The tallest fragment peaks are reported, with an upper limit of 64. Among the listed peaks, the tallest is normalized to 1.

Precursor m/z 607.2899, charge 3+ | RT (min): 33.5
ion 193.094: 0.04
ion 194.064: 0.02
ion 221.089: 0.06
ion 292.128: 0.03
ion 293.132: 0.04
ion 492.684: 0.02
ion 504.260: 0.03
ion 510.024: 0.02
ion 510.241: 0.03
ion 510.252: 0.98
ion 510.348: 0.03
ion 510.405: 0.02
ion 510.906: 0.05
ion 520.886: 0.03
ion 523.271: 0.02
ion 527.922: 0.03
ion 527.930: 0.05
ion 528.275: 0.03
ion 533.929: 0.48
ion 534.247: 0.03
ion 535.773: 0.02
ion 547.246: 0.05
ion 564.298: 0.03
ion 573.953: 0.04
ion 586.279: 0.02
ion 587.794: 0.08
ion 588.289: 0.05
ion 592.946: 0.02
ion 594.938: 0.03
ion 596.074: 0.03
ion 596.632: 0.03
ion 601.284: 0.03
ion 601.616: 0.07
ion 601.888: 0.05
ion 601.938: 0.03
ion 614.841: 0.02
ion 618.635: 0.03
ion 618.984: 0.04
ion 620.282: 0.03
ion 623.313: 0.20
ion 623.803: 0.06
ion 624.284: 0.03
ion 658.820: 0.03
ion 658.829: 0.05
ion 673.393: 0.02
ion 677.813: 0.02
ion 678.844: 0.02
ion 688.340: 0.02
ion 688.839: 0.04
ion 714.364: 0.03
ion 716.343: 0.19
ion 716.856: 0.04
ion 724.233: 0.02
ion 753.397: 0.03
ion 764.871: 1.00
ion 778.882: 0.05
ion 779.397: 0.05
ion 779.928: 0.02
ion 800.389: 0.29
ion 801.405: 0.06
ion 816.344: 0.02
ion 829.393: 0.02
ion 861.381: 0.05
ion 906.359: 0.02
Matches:
- GYAPDAAESAADRVEAAR - strong, 90%
Mods: none; Elemental formula: C75H118N24O29; Bond coverage: 7 of 17; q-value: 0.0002; Protein match: Uncharacterized protein (NEF87_004384, A0ABY6HX40); Organism: Candidatus Lokiarchaeum; Residues whose order the peaks leave open: G1-Y2, S9-R18
Fragment matches:
193.09  a2
221.09  b2
292.13  b3
510.25  y15 3+
523.27  y10 2+
528.28  y5-NH3
533.93  y16 3+
587.79  y11 2+
601.28  p-H2O 3+
601.62  p-NH3 3+
623.31  y12 2+
658.83  y13 2+
716.34  y14 2+
764.87  y15 2+
800.39  y16 2+

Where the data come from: Sample: Candidatus Lokiarchaeum ossiferum. Sample details: material: formaldehyde-crosslinked cell lysate; treatment: anti-Lokiactin antibody pull-down; extract: immunoprecipitation, on-bead digest. Proteins were subjected to digestion with trypsin. The instrument in this experiment was timsTOF HT.